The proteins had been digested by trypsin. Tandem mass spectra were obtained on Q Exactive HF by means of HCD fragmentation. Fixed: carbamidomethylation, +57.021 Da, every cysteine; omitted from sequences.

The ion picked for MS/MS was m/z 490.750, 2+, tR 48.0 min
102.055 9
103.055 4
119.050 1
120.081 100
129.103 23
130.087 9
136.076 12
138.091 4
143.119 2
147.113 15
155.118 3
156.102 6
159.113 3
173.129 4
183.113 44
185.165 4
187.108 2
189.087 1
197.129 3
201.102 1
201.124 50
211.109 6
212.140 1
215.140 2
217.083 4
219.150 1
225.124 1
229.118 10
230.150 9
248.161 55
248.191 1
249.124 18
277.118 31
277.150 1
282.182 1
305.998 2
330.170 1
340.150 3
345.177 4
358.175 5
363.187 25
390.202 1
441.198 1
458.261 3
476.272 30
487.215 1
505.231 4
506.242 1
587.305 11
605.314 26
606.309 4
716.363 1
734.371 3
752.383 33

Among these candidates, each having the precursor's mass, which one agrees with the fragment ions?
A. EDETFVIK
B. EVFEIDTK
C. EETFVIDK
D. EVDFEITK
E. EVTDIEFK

B (EVFEIDTK). b and y ions that find a matching peak: 1 for A, 8 for B, 1 for C, 4 for D and 4 for E.

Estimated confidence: confident
Fragment annotation:
m/z 120.081: F immonium
m/z 248.161: y2
m/z 201.124: a2
m/z 752.383: y6
m/z 277.118: int FE
m/z 476.272: y4
m/z 605.314: y5
m/z 363.187: y3
m/z 129.103: y1-H2O
m/z 249.124: int FE-CO
m/z 147.113: y1
m/z 587.305: y5-H2O
m/z 229.118: b2
m/z 230.150: y2-H2O
m/z 130.087: y1-NH3
m/z 102.055: a1
m/z 211.109: b2-H2O
m/z 358.175: b3-H2O
m/z 345.177: y3-H2O
m/z 505.231: b4
m/z 217.083: int DT
m/z 458.261: y4-H2O
m/z 734.371: y6-H2O
m/z 390.202: int FEI
m/z 189.087: int DT-CO
m/z 487.215: b4-H2O